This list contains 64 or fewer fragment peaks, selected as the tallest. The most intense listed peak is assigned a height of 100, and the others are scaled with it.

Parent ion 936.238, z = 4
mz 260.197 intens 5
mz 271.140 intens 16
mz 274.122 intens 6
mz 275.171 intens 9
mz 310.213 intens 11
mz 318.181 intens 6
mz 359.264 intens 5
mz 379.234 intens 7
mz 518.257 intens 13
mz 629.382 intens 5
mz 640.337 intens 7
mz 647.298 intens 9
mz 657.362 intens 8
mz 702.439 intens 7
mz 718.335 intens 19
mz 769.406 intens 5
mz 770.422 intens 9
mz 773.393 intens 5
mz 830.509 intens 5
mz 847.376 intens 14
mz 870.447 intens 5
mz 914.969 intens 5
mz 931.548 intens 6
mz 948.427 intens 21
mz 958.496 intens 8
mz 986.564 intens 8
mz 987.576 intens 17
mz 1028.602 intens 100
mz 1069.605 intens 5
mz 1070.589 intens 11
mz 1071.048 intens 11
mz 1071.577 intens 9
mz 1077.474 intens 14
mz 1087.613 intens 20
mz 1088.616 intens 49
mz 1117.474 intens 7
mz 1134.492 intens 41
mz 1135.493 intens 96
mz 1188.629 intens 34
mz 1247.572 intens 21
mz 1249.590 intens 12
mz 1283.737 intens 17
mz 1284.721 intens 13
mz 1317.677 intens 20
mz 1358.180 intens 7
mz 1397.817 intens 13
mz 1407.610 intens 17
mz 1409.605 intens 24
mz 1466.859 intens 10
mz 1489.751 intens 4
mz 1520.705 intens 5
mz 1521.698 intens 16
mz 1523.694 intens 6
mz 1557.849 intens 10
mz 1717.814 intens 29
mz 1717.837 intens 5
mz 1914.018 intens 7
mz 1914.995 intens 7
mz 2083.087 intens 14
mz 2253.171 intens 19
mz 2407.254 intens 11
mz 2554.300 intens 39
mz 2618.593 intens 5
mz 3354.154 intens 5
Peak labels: 260.197 = y2; 271.140 = b3; 359.264 = y3; 702.439 = y6; 830.509 = y7; 931.548 = y8; 1028.602 = y9; 1188.629 = y10; 1317.677 = y11; 1489.751 = y13; 1914.995 = b18; 2083.087 = b20; 2253.171 = b22; 2407.254 = b24-H2O; 2554.300 = b25
Possible peptides: {"GNVVNLSLGFSHPVDHQLPAGITAEC[Carbamidomethyl]PTQTEIVLK": "90%"}
Modified residues: carbamidomethylation on C26
Elemental formula: C165H265N45O52S
Monoisotopic mass: 3740.9196 Da
Matched intensity: 30%
Precursor neutral mass: 3740.923 Da
Order not fixed by the main ion series: G1-V3, V4-L18, P19-A20, G21-I22, T23-A24, T30-I32, L34-K35
Probably mixed in: FAVLKEQGLTPVLC[Carbamidomethyl]IGETEAENEAGK (3+, m/z 935.15): 275.171 = y3; 318.181 = b3; 518.257 = y5; 647.298 = y6; 718.335 = y7; 847.376 = y8; 948.427 = y9; 986.564 = b9; 1077.474 = y10; 1087.613 = b10; 1134.492 = y11; 1247.572 = y12; 1283.737 = b12; 1407.610 = y13

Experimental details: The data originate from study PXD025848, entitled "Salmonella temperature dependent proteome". The sample was taken from Salmonella enterica subsp. enterica serovar Typhimurium str. 14028S. The proteins were cleaved with trypsin. Spectra from Q Exactive.